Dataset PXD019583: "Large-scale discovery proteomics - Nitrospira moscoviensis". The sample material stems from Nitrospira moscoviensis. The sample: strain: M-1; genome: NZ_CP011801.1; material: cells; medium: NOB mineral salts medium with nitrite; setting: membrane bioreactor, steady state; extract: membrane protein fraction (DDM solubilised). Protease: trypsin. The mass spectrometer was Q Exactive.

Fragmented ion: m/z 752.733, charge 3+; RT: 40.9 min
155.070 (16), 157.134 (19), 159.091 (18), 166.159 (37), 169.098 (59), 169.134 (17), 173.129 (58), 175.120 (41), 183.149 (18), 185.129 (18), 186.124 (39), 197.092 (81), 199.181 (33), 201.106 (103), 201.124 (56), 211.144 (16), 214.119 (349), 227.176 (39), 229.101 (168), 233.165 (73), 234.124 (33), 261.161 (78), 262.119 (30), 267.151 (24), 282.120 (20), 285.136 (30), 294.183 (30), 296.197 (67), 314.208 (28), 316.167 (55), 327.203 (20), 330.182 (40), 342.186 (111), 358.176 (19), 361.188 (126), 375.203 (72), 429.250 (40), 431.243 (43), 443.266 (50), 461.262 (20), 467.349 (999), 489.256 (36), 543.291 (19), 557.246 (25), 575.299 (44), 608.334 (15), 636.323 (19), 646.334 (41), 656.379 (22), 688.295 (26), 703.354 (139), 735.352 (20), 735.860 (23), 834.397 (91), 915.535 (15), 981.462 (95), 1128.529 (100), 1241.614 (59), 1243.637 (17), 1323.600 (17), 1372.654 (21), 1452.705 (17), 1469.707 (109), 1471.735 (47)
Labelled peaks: 186.124 a2, 197.092 b2-NH3, 214.119 b2, 282.120 GSH internal, 294.183 y2, 296.197 LLS-H2O internal, 314.208 LLS internal, 342.186 IPM internal, 361.188 b3, 375.203 NFL internal, 431.243 y3, 489.256 PMLF internal, 575.299 y5, 636.323 PMLFF internal, 646.334 y6, 656.379 b6-H2O, 703.354 y7, 735.352 y13^2+, 735.860 y13^2+ isotope, 834.397 y8, 981.462 y9, 1128.529 y10, 1241.614 y11, 1372.654 y12, 1469.707 y13
Candidate: VNFLLSIPMLFFMGAGSHFK (99%)
Chemical formula: C109H162N24O24S2 | Monoisotopic mass: 2255.1635 Da | Share of listed intensity explained: 42% | Bonds covered: 13 of 19 | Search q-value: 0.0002 | Precursor neutral mass: 2255.177 Da